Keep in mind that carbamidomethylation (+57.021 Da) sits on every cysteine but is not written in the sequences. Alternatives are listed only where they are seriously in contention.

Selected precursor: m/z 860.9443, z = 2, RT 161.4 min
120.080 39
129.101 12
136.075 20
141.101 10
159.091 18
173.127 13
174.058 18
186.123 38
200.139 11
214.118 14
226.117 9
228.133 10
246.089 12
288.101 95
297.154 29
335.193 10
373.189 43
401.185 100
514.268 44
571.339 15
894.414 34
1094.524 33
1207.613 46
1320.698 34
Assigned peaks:
y3 335.193
y8 894.414
y10 1094.524
y11 1207.613
y12 1320.698
b1 174.058
b2 288.101
b3 401.185
b4 514.268
y1-18 129.101
a3 373.189
NI-28 internal 200.139
NI internal 228.133
Matches: {"[+42.0106]-MNIILSIDQSTQSTK": "almost certain, 99%"}
Molecular formula: C72H125N19O27S
Monoisotopic mass: 1719.8713 Da
Precursor error: +1.6 ppm
Explained intensity: 69%
Backbone bonds with an ion: 7 of 14
Source protein: glycerol kinase (PBANKA_1364300, A0A509AR17)
Residues: 1-15
Neutral mass: 1719.874 Da

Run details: Proteolytic enzyme: trypsin. The mass spectrometer was Q Exactive Plus.